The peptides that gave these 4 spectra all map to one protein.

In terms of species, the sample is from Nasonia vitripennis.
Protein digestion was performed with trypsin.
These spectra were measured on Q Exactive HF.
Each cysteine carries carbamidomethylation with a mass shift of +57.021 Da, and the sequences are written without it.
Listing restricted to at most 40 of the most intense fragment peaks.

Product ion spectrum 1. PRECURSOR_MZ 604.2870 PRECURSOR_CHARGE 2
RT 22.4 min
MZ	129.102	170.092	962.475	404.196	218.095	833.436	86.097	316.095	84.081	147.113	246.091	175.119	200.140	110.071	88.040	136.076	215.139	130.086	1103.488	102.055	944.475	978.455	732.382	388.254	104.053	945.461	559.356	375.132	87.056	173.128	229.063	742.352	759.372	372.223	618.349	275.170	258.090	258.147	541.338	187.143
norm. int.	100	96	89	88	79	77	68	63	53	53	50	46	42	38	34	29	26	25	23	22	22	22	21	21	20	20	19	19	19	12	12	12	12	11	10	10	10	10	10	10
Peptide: NMETNTELQK [0.99]
Assigned peaks:
129.102: y1-H2O
962.475: y8
218.095: a2
833.436: y7
86.097: imm. L/I
84.081: imm. K-NH3
147.113: y1
246.091: b2
130.086: y1-NH3
102.055: imm. E
944.475: y8-H2O
732.382: y6
388.254: y3
104.053: imm. M
375.132: b3
87.056: a1
229.063: b2-NH3
618.349: y5
275.170: y2
258.147: y2-NH3

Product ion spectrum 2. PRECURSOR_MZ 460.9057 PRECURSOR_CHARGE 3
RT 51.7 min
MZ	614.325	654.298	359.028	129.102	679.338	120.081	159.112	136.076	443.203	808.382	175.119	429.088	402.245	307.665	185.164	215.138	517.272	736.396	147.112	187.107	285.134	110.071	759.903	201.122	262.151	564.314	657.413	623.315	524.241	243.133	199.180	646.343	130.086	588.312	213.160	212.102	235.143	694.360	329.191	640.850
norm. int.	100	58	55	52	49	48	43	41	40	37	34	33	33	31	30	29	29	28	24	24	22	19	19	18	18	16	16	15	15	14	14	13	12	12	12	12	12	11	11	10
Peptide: HFSAPNLPDLNR [0.99]
Assigned peaks:
614.325: y5
654.298: b6
120.081: imm. F
443.203: b4
175.119: y1
402.245: y3
307.665: y5^2+
517.272: y4
285.134: b2
110.071: imm. H

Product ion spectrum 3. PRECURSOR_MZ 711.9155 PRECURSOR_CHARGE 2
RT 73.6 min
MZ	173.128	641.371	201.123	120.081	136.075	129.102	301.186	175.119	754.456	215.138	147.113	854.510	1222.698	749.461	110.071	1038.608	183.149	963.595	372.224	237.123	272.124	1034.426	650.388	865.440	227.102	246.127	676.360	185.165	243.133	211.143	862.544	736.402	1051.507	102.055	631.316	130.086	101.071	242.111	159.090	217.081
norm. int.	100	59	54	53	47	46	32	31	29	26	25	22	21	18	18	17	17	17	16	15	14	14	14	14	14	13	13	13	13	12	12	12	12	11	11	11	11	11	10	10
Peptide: TVTSATIVYQLVK [0.99]
Assigned peaks:
173.128: a2
201.123: b2
136.075: imm. Y
129.102: y1-H2O
147.113: y1
1222.698: y11
749.461: y6
963.595: y8
650.388: y5
862.544: y7
130.086: y1-NH3
101.071: imm. Q

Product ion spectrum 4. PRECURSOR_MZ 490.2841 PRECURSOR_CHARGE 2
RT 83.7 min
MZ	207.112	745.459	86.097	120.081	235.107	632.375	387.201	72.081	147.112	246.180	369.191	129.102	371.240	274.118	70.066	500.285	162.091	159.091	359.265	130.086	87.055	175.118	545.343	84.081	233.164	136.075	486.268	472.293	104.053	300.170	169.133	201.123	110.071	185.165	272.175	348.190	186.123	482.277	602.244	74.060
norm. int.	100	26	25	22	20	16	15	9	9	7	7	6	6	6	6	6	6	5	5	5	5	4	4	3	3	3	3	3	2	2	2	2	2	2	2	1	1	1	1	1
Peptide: SFLSWLVK [0.99]
Assigned peaks:
207.112: a2
745.459: y6
86.097: imm. L/I
120.081: imm. F
235.107: b2
632.375: y5
387.201: internal LSW
72.081: imm. V
147.112: y1
246.180: y2
369.191: internal LSW-H2O
129.102: y1-H2O
274.118: internal SW
500.285: internal LSWL
159.091: imm. W
359.265: y3
130.086: y1-NH3
545.343: y4
84.081: imm. K-NH3
486.268: internal SWLV
300.170: internal WL
201.123: internal LS
272.175: internal WL-CO
348.190: b3

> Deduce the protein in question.
DNA helicase (A0A7M7GE33).

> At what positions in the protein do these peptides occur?
SFLSWLVK (222-229), HFSAPNLPDLNR (447-458), TVTSATIVYQLVK (484-496), NMETNTELQK (552-561).

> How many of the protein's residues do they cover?
The peptides include 43 of the 1127 residues of the protein (4%).